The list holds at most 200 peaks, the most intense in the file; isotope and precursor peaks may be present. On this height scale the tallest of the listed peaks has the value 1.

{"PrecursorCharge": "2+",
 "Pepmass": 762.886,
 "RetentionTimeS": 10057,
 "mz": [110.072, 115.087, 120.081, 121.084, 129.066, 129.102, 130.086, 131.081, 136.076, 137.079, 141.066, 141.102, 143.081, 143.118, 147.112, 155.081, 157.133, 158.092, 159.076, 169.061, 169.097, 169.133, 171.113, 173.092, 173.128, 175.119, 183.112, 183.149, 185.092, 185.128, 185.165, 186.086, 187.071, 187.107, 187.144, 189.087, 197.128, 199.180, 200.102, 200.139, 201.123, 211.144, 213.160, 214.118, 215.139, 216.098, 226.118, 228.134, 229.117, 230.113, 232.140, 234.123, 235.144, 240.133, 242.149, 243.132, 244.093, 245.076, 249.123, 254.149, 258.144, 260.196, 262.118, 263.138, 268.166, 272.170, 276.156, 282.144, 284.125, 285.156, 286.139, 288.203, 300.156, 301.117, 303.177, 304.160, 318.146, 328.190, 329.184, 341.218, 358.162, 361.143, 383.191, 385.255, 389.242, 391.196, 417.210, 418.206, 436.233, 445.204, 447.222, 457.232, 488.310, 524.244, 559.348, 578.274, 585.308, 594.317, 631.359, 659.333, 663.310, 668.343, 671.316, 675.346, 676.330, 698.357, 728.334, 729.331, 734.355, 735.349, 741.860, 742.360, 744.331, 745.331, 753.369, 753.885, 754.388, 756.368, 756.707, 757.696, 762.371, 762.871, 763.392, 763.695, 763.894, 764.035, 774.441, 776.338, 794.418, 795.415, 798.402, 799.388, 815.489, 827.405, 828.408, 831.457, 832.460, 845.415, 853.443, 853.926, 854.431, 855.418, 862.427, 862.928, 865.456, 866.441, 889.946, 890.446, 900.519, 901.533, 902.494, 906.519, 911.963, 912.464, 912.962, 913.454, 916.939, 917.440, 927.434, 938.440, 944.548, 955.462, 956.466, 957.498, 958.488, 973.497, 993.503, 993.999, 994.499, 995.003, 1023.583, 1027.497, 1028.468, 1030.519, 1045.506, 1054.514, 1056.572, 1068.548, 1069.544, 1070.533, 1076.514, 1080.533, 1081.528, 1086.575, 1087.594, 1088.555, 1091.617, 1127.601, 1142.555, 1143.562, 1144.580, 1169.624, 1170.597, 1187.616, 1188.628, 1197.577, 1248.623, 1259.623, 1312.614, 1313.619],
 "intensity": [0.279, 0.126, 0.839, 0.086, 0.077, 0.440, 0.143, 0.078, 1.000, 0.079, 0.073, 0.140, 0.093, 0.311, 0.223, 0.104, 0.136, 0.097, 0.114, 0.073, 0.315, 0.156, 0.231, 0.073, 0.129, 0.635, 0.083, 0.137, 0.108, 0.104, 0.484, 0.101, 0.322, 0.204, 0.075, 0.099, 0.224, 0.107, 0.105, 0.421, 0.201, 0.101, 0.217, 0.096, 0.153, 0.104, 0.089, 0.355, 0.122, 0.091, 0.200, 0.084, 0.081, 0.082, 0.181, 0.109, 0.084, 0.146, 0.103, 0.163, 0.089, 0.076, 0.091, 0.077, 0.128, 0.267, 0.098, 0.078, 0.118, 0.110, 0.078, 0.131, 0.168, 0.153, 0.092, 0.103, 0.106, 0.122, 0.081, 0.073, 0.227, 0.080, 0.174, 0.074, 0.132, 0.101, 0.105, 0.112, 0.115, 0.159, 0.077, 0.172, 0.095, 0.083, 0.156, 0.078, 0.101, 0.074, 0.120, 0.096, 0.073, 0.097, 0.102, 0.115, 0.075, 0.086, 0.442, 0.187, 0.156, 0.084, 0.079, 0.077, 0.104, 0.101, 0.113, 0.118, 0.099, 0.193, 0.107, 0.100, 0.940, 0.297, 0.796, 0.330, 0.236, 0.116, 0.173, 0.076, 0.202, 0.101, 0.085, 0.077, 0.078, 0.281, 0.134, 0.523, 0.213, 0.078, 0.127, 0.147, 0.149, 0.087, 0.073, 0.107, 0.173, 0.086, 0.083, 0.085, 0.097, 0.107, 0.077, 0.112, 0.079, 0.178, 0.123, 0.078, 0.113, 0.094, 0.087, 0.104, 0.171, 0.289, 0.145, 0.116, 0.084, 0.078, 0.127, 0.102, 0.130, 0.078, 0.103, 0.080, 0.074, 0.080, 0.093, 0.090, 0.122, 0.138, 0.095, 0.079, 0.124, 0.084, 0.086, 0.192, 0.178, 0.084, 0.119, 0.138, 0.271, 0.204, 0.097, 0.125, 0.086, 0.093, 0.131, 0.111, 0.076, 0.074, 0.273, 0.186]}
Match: VIDELQVGFAYDR - 0.99
Molecular formula: C69H105N17O22; Monoisotopic mass: 1523.7620 Da; Intensity explained: 23%; Backbone bonds with an ion: 9 of 12; Measured neutral mass: 1523.757 Da
Explained peaks: 175.119 (y1+), 524.244 (y4+), 671.316 (y5+), 728.334 (y6+), 827.405 (y7+), 955.462 (y8+), 1068.548 (y9+), 1197.577 (y10+), 1312.614 (y11+), 213.160 (b2+), 328.190 (b3+), 457.232 (b4+), 158.092 (y1-NH3+), 938.440 (y8-NH3+), 185.165 (a2+), 753.885 (precursor-H2O++), 285.156 (internal QVG), 341.218 (internal LQV), 358.162 (internal IDE), 120.081 (Imm-F), 136.076 (Imm-Y), 121.084 (Imm-F isotope), 137.079 (Imm-Y isotope), 729.331 (y6+ isotope), 754.388 (precursor-H2O++ isotope), 828.408 (y7+ isotope), 956.466 (y8+ isotope), 1069.544 (y9+ isotope), 1313.619 (y11+ isotope)

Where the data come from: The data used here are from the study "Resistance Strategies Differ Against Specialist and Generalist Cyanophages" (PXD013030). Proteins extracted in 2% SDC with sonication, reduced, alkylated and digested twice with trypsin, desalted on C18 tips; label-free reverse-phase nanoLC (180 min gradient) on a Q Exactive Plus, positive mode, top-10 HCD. Sample conditions: organism: Synechococcus; treatment: uninfected. enzyme=trypsin. Fragmented using HCD.